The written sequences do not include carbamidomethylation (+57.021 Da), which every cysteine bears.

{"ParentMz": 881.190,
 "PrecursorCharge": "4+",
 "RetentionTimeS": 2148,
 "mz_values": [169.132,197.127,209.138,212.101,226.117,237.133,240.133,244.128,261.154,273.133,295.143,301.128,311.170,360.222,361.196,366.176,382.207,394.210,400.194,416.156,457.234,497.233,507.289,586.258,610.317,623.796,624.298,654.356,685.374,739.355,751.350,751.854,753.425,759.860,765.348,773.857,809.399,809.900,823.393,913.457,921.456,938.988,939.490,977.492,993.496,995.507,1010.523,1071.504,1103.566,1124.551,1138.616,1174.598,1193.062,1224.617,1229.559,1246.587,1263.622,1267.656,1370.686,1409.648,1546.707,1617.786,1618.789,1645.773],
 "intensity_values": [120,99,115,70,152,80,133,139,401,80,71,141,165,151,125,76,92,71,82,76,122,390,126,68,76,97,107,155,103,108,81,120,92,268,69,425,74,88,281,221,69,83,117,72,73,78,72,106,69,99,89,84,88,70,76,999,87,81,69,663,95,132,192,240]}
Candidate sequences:
* FGRPINNNFADYHVPVNADIEKQEVFFVNK [99%]
Modifications: none; Molecular formula: C162H237N43O46; Bond coverage: 17 of 29; Taxon: Flavobacterium johnsoniae; Order not fixed by the main ion series: F1-R3, P4-N6, F9-D11, P15-V16, N17-D19, Q23-E24, N29-K30
Labelled peaks:
y2 261.15
y3 360.22
y4 507.29
y5 654.36
y6 753.43
y8 1010.52
y9 1138.62
y10 1267.66
y16²⁺ 938.99
b3 361.20
b6 685.37
b8 913.46
b8²⁺ 457.23
b11 1246.59
b11²⁺ 623.80
b12 1409.65
b13 1546.71
b13²⁺ 773.86
b14 1645.77
b14²⁺ 823.39
b16²⁺ 921.46
b19²⁺ 1071.50
y2-NH3 244.13
y8-NH3 993.50
b11-NH3 1229.56
b13-NH3²⁺ 765.35
a14 1617.79
int. VP-CO 169.13
int. VP 197.13
int. HV-CO 209.14
int. HV 237.13
int. YH-CO 273.13
int. FF 295.14
int. YH 301.13
int. PVN 311.17
int. PVNA 382.21
int. VFF 394.21
int. YHV 400.19
int. DYH 416.16
int. PVNAD 497.23
int. PVNADI 610.32
b11²⁺ 13C 624.30
y16²⁺ 13C 939.49
a14 13C 1618.79

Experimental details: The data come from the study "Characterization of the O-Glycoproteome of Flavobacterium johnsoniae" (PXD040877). The biological material was derived from Flavobacterium johnsoniae UW101. Sample details: strain: UW101; material: soluble fraction; extract: SDS-PAGE gel bands, trypsin digest. Digestion was done with trypsin. What were the spectra measured on? Orbitrap Fusion Lumos.